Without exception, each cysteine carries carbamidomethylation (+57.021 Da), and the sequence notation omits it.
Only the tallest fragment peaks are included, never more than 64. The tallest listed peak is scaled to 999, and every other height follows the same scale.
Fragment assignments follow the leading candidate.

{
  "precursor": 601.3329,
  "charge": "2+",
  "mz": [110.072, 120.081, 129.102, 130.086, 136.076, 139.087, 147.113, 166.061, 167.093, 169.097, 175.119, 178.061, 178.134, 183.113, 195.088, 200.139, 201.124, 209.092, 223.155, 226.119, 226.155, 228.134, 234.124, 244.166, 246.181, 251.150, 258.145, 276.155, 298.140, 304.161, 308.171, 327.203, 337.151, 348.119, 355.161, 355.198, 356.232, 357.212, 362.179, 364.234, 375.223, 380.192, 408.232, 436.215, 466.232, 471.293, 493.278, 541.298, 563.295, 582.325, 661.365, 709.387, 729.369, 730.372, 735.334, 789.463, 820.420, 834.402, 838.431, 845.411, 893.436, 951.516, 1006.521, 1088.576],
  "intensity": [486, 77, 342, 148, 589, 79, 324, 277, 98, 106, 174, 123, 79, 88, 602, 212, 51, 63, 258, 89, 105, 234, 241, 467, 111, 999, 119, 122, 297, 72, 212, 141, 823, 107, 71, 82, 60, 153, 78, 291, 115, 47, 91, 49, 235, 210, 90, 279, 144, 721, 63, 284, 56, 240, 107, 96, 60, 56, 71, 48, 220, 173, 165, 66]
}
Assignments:
H immonium: 110.072
y1-H2O: 129.102
y1-NH3: 130.086
y1: 147.113
a2: 223.155
y2-H2O: 226.155
y2: 244.166
b2: 251.150
internal EPA: 298.140
y7^2: 355.198
internal HLE-H2O: 362.179
b3: 364.234
internal HLE: 380.192
internal PAPAE: 466.232
b4: 493.278
y5: 541.298
b6: 661.365
y7: 709.387
y8-H2O: 820.420
y8: 838.431
y9: 951.516
y10: 1088.576
Possible identities: {"LHLEPAPAEPK": 0.99}
Precursor error: +0.8 ppm
Intensity explained: 41%
Backbone bonds with an ion: 7 of 10
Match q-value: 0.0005
Observed mass: 1200.651 Da
Stretches of unproven order: P5-A6, P7-E9

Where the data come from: Organisms in this study: Spodoptera frugiperda and Trichoplusia ni. Conditions of this sample: strain: Sf21; material: cells; extract: tryptic peptides, high pH reversed-phase prefractionated; method: MaxQuant Andromeda peak list, HCD FTMS. The protease here was trypsin. Fragments with a clear isotope pattern were recalculated as singly charged ions.